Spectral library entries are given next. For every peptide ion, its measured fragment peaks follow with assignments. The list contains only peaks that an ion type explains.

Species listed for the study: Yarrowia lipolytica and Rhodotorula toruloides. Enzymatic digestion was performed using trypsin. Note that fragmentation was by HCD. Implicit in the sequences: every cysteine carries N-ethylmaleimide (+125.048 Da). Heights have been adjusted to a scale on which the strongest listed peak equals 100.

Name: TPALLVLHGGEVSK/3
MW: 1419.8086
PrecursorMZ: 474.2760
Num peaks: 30
110.071 8 imm(H)
129.101 5 y1-H2O
130.086 4 y1-NH3
141.102 8 internal-PA-CO
147.112 6 y1
157.133 5 internal-AL-CO
169.096 8 internal-PA
171.112 16 a2
185.129 3 internal-AL
199.107 9 b2
234.144 9 y2
270.146 4 b3
282.181 7 internal-PAL
298.212 8 internal-ALL
326.244 3 internal-LLV
333.212 3 y3
357.182 16 y7^2
383.226 3 b4
397.281 4 internal-ALLV
413.725 9 y8^2
440.594 100 y13^3
463.258 10 y9^2
468.271 6 precursor-H2O^3
519.800 22 y10^2
611.861 38 y12^2
660.389 16 y13^2
713.357 23 y7
826.440 15 y8
925.510 13 y9
1038.591 7 y10
Match confidence: 0.99

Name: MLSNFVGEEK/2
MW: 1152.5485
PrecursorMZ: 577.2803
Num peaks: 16
129.102 4 y1-H2O
147.112 6 y1
187.071 5 internal-GE
202.081 4 internal-SN
217.137 72 a2
245.132 18 b2
276.159 5 y2
332.164 4 b3
462.221 17 y4
561.287 11 y5
568.279 10 precursor-H2O^2
708.359 8 y6
822.399 15 y7
892.399 4 y8-NH3
909.430 100 y8
1022.511 19 y9
Match confidence: 0.99

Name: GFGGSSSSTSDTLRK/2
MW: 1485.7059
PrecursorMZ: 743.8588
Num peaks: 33
120.080 12 imm(F)
177.102 32 a2
205.097 10 b2
262.118 7 b3
291.145 4 a4
303.214 7 y2
319.140 7 b4
378.177 8 a5
388.161 7 b5-H2O
406.172 8 b5
475.193 7 b6-H2O
497.762 4 y9^2
517.346 24 y4
541.278 10 y10^2
584.793 16 y11^2
613.304 24 y12^2
632.373 9 y5
632.809 11 y13-H2O^2
641.815 100 y13^2
670.806 5 b14^2
715.349 14 y14^2
719.404 19 y6
734.855 57 precursor-H2O^2
820.450 26 y7
907.482 38 y8
970.372 8 b11
994.514 46 y9
1081.545 50 y10
1168.577 21 y11
1225.599 12 y12
1264.611 4 y13-H2O
1282.618 35 y13
1340.603 6 b14
Match confidence: 0.99

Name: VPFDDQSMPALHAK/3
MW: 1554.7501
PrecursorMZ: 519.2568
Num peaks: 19
110.070 6 imm(H)
120.080 9 imm(F)
197.128 16 b2
244.092 9 internal-DQ
318.695 37 y6^2
355.209 9 y3
419.240 7 internal-PALH
451.267 18 y4-NH3
475.184 7 internal-PFDD
490.278 9 internal-PALHA
539.328 8 y5
603.240 6 internal-PFDDQ
636.383 100 y6
690.275 7 internal-PFDDQS
702.310 8 b6
728.849 9 y13^2
767.425 5 y7
771.330 26 b7-H2O
789.342 29 b7
Match confidence: 0.99

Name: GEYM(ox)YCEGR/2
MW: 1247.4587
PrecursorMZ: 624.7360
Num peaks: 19
136.075 53 imm(Y)
159.075 15 a2
187.071 11 b2
232.139 16 y2
311.106 12 internal-YM(ox)
350.134 18 b3
361.182 6 y3
418.172 5 y6-CH4SO^2
450.174 8 y6^2
497.172 6 b4
499.706 14 y7-CH4SO^2
531.704 35 y7^2
589.240 32 y4
592.737 22 precursor-CH4SO^2
752.303 100 y5
835.343 20 y6-CH4SO
899.339 39 y6
998.403 19 y7-CH4SO
1062.404 25 y7
Match confidence: 0.99

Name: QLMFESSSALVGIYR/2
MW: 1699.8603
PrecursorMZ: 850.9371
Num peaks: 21
120.080 22 imm(F)
136.075 7 imm(Y)
175.117 8 y1
214.154 35 a2
224.140 8 b2-H2O
242.149 30 b2
277.119 14 internal-FE
338.182 13 y2
356.163 13 b3-NH3
373.189 28 b3
503.235 11 b4-NH3
508.287 31 y4
607.358 19 y5
631.291 19 b5-H2O
841.932 100 precursor-H2O^2
878.507 19 y8
965.535 27 y9
1052.571 82 y10
1181.617 51 y11
1328.676 67 y12
1459.725 62 y13
Match confidence: 0.99